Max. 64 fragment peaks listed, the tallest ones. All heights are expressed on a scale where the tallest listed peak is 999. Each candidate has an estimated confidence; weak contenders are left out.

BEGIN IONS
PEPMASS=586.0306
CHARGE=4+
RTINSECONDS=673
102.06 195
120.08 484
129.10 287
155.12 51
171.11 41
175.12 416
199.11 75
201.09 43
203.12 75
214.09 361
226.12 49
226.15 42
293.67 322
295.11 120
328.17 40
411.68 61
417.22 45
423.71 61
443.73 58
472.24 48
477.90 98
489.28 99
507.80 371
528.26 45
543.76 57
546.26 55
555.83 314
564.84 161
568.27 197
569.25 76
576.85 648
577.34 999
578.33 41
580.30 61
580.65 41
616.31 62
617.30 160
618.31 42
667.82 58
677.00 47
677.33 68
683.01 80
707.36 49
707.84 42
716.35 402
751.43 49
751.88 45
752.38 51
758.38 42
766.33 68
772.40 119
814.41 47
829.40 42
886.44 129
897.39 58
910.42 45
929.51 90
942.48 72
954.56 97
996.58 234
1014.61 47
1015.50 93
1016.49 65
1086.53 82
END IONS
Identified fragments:
mz,ion
175.12,y1
489.28,y4
293.67,y5++
772.40,y7
886.44,y8
443.73,y8++
1086.53,y10
543.76,y10++
617.30,y11++
667.82,y12++
716.35,y13++
477.90,y13+++
751.88,y14++
683.01,y19+++
295.11,b2
910.42,b8
707.84,y13-NH3++
411.68,b7-NH3++
417.22,int APTF
546.26,int PTFAE
102.06,immonium E
120.08,immonium F
752.38,y14++ isotope
First choice: FM[Oxidation]SNTNKAPTFAENGEPGKER
Conf.: 99%
Chemical formula: C99H153N29O35S; Mass error: +5.5 ppm; Cleavages seen: 11 of 20; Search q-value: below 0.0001; Protein: GTPase Obg (obg, A0A8S0X2Q7); Residues: 129-149; Stretches of unproven order: F1-M2, S3-K7, A12-E13, G15-E16, G18-E20

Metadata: The sample was sourced from Acididesulfobacillus acetoxydans. Sample conditions: strain: DSM 29876; material: cells; medium: anoxic basal medium with glycerol and yeast extract; time: mid-exponential phase; treatment: sulfate as electron acceptor (20 mM sulfate). The peptides come from proteins digested with trypsin. The peptide ions were fragmented by HCD; the mass spectrometer was Orbitrap Exploris 480.